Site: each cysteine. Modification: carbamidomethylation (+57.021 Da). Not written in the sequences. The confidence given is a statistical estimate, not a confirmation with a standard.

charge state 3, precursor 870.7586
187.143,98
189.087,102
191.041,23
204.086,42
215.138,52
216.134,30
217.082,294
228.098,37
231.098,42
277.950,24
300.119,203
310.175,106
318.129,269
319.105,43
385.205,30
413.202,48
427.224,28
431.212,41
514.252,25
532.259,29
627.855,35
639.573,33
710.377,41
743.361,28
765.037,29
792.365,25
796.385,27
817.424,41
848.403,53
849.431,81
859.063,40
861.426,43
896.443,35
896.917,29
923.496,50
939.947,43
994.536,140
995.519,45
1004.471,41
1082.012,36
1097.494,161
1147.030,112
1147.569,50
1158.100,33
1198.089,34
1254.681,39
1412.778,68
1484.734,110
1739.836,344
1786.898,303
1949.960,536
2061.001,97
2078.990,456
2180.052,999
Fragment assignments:
int TL-CO: 187.143
a2: 189.087
int TL: 215.138
int SK: 216.134
b2: 217.082
int TE: 231.098
b3-H2O: 300.119
y2: 310.175
b3: 318.129
b4-H2O: 413.202
b4: 431.212
b5-H2O: 514.252
b5: 532.259
y6: 710.377
y8: 923.496
y9: 994.536
y19-NH3^2: 1082.012
y11: 1254.681
y13: 1484.734
y16: 1786.898
y17: 1949.960
y18-H2O: 2061.001
y18: 2078.990
y19: 2180.052
Leading candidate: TDTLTEYSSKDDFIAGRPTTTYK (99%)
Chemical formula: C114H176N28O42
Explained intensity: 71%
From protein: Adhesion G protein-coupled receptor L3 (ADGRL3, Q9HAR2)
Protein positions: 179-201
Protein's organism: Homo sapiens
Order taken from the database: T1-D2, S8-K10, F13-I14, G16-R17, P18-T21, Y22-K23

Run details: The specimen is from Homo sapiens. Experimental condition: material: cerebrospinal fluid. Enzyme: trypsin. Instrument | Q Exactive. Fragments with a clear isotope pattern were recalculated as singly charged ions.